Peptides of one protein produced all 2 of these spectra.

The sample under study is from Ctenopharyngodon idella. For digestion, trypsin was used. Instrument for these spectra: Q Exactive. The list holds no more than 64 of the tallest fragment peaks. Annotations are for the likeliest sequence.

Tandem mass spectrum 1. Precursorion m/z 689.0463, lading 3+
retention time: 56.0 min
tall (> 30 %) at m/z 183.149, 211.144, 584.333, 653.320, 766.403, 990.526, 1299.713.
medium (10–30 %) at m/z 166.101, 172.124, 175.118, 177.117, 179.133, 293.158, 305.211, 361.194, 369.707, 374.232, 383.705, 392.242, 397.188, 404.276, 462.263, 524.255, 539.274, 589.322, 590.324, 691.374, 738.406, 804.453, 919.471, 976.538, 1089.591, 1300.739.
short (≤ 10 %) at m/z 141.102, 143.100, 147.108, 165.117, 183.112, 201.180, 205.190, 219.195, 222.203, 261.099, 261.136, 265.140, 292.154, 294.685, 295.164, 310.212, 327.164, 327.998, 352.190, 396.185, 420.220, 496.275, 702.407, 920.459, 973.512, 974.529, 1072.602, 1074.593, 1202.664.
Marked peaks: 653.320: b3, 766.403: b4, 990.526: y9, 1299.713: y12, 804.453: y7, 919.471: y8, 175.118: y1, 539.274: b2, 590.324: y5, 691.374: y6, 589.322: b3-64, 305.211: tag ion, 1089.591: y10, 392.242: b1, 976.538: b6, 738.406: a4, 462.263: y4, 702.407: b4-64, 496.275: internal PLVAD, 1202.664: y11, 310.212: internal PLV
Best candidate: (+304.21)-SM(+15.99)NIPLVADLTQSISR
Est. probability: 99%

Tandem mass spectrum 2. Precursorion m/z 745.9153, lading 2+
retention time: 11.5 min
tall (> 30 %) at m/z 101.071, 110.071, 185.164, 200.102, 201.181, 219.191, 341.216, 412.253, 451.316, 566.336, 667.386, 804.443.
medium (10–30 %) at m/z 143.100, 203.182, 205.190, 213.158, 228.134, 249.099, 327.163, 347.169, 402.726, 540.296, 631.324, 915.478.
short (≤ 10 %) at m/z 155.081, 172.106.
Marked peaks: 101.071: Imm-Q, 185.164: a2, 341.216: b3, 804.443: y4, 451.316: y1, 667.386: y3, 110.071: Imm-H, 412.253: b4, 566.336: y2, 200.102: internal QA, 213.158: b2, 631.324: y8-17^2, 347.169: internal QAF, 915.478: y5-17, 540.296: y6^2, 228.134: internal VQ, 172.106: internal QA-28
Best candidate: LVQAFQHTDK(+304.21)
Est. probability: 99%

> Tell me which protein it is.
Peroxiredoxin-2 (NKEF-B, A0A0F6MVY1).

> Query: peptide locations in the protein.
SMNIPLVADLTQSISR (98-113), LVQAFQHTDK (158-167).

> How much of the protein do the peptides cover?
13%, that is 26 of 197 residues.